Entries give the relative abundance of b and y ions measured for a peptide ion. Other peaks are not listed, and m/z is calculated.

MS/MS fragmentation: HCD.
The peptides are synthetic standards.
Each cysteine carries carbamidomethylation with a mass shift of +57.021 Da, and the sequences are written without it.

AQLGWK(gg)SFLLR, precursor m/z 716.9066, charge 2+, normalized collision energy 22
175.119=0.180 y(1);200.103=0.540 b(2);288.203=0.120 y(2);313.187=0.270 b(3)
370.208=0.080 b(4);401.287=0.100 y(3);532.306=0.050 y(7)^2;548.355=0.100 y(4)
556.288=0.130 b(5);560.817=0.090 y(8)^2;617.359=1.000 y(9)^2;635.388=0.320 y(5)
681.388=0.080 y(10)^2;798.426=0.180 b(6);877.525=0.370 y(6);885.458=0.050 b(7)
1032.526=0.060 b(8);1063.605=0.190 y(7);1120.626=0.770 y(8);1145.610=0.090 b(9)
1233.710=0.410 y(9);1258.694=0.170 b(10)

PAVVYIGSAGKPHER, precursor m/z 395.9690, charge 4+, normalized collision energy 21
169.097=0.020 b(2);175.119=0.010 y(1);265.480=0.010 y(7)^3;268.166=0.060 b(3)
294.491=0.050 y(8)^3;313.498=0.110 y(9)^3;351.193=0.030 y(10)^3;362.198=0.070 y(6)^2
367.234=0.150 b(4);397.717=0.130 y(7)^2;441.233=0.190 y(8)^2;469.744=1.000 y(9)^2
526.286=0.080 y(10)^2;530.297=0.480 b(5);538.273=0.170 y(4);643.381=0.020 b(6)
700.403=0.010 b(7);723.390=0.020 y(6)

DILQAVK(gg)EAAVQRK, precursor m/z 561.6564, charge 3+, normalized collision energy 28
229.118=0.290 b(2);303.214=0.010 y(2);336.711=0.020 y(6)^2;342.202=0.070 b(3)
431.272=0.030 y(3);470.261=0.020 b(4);522.301=0.080 y(8)^2;530.341=0.030 y(4)
541.298=0.030 b(5);571.836=0.140 y(9)^2;601.378=0.040 y(5);607.354=0.520 y(10)^2
640.366=0.010 b(6);671.383=0.590 y(11)^2;727.926=1.000 y(12)^2;801.458=0.040 y(7)
1043.596=0.020 y(8);1213.701=0.010 y(10)

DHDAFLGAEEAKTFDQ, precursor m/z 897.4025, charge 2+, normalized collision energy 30
147.076=0.340 y(1);253.093=1.000 b(2);262.103=0.230 y(2);368.120=0.700 b(3)
409.172=0.060 y(3);439.157=0.900 b(4);510.219=0.080 y(4);586.226=0.780 b(5)
638.314=0.270 y(5);693.320=0.090 b(13)^2;699.310=0.420 b(6);709.352=0.230 y(6)
756.331=0.170 b(7);766.854=0.060 b(14)^2;824.368=0.170 b(15)^2;827.368=0.160 b(8)
838.394=0.110 y(7);839.889=0.050 y(15)^2;956.411=0.120 b(9);967.437=0.100 y(8)
1038.474=0.110 y(9);1085.453=0.110 b(10);1095.495=0.430 y(10);1156.491=0.140 b(11)
1208.579=0.230 y(11);1284.585=0.050 b(12);1355.648=0.140 y(12);1426.685=0.090 y(13)
1541.712=0.110 y(14)

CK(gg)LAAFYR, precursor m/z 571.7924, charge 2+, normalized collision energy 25
175.119=0.090 y(1);338.182=0.080 y(2);403.176=0.310 b(2);485.251=0.180 y(3)
491.777=0.060 y(7)^2;516.260=0.240 b(3);556.288=0.280 y(4);587.297=0.130 b(4)
627.325=0.570 y(5);658.334=0.090 b(5);740.409=1.000 y(6);805.403=0.060 b(6)

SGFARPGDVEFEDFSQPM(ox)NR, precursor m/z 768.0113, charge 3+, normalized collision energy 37
145.061=0.040 b(2);175.119=0.210 y(1);267.129=0.140 y(4)^2;289.162=0.130 y(2)
292.129=0.130 b(3);363.166=0.050 b(4);394.688=0.040 b(8)^2;436.197=0.090 y(3)
444.222=0.050 b(9)^2;508.743=0.080 b(10)^2;519.267=0.350 b(5);533.250=0.960 y(4)
582.278=0.030 b(11)^2;661.309=0.160 y(5);748.341=0.340 y(6);788.369=1.000 b(8)
887.437=0.280 b(9);895.409=0.140 y(7);1010.436=0.160 y(8);1016.480=0.920 b(10)
1139.479=0.060 y(9);1163.548=0.130 b(11);1292.591=0.100 b(12);1407.618=0.300 b(13)

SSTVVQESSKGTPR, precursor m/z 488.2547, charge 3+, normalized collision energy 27
175.071=0.100 b(2);272.172=0.020 y(2);276.119=0.030 b(3);366.704=0.020 y(7)^2
375.187=0.020 b(4);430.241=0.060 y(4);431.225=0.040 y(8)^2;495.254=0.220 y(9)^2
544.788=1.000 y(10)^2;558.336=0.010 y(5);594.323=0.470 y(11)^2;644.846=0.430 y(12)^2
688.362=0.050 y(13)^2;732.400=0.040 y(7);861.442=0.050 y(8);989.501=0.030 y(9)

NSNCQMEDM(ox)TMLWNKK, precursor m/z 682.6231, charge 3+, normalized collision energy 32
147.113=0.490 y(1);202.082=0.520 b(2);275.208=0.130 y(2);316.125=0.080 b(3)
389.251=0.400 y(3);410.231=0.050 y(6)^2;460.755=0.070 y(7)^2;476.156=0.070 b(4)
534.272=0.070 y(8)^2;575.330=0.660 y(4);591.786=0.120 y(9)^2;656.307=0.340 y(10)^2
688.414=0.580 y(5);721.827=0.660 y(11)^2;785.857=0.610 y(12)^2;819.455=0.430 y(6)
865.872=0.710 y(13)^2;920.502=0.280 y(7);922.894=0.660 y(14)^2;966.410=1.000 y(15)^2
1067.538=0.120 y(8);1182.565=0.100 y(9)

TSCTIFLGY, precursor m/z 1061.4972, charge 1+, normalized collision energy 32
182.081=0.091 y(1);189.087=0.545 b(2);239.103=0.250 y(2);349.118=0.750 b(3)
352.187=0.182 y(3);450.165=1.000 b(4);563.249=0.636 b(5);612.339=0.023 y(5)
710.318=0.341 b(6);823.402=0.068 b(7)

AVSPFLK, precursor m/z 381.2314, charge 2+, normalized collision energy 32
147.113=0.310 y(1);171.113=0.610 b(2);252.663=0.170 y(4)^2;258.145=0.050 b(3)
260.197=0.670 y(2);296.179=0.030 y(5)^2;407.265=0.320 y(3);504.318=0.530 y(4)
591.350=1.000 y(5);690.419=0.070 y(6)